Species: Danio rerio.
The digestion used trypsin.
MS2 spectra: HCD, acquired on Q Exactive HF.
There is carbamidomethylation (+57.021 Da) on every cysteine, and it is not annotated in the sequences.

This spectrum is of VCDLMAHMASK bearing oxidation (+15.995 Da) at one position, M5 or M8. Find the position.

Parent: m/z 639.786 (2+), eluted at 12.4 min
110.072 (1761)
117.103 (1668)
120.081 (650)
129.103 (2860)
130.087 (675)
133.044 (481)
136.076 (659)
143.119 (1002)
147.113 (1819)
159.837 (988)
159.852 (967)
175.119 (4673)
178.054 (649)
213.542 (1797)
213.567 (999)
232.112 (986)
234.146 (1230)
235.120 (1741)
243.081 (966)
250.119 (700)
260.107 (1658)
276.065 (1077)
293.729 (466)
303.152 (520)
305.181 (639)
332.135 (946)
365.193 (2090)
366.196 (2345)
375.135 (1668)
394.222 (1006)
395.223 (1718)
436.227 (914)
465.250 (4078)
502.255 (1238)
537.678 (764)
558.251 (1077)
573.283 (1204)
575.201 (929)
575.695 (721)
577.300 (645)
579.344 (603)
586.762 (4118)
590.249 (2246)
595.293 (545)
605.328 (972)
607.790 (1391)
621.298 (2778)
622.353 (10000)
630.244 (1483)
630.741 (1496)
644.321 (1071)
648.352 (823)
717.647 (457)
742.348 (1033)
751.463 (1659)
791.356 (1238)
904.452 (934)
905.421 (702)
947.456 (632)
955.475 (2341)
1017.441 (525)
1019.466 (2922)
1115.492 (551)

The ions y4+ at 436.227, y5+ at 573.283 and y6+ at 644.321 fit M5 and not M8. site: M5 | peptide: VCDLM(+15.99)AHMASK.

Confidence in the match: secure, 99%
Peaks accounted for:
1019.466,y9+
129.103,y1-H2O+
955.475,y9-CH4SO+
590.249,y10++
147.113,y1+
110.072,H immonium
375.135,b3+
260.107,b2+
607.790,precursor-CH4SO++
791.356,y7+
234.146,y2+
573.283,y5+
558.251,y10-CH4SO++
644.321,y6+
232.112,a2+
436.227,y4+
130.087,y1-NH3+
305.181,y3+
133.044,C(cam) immonium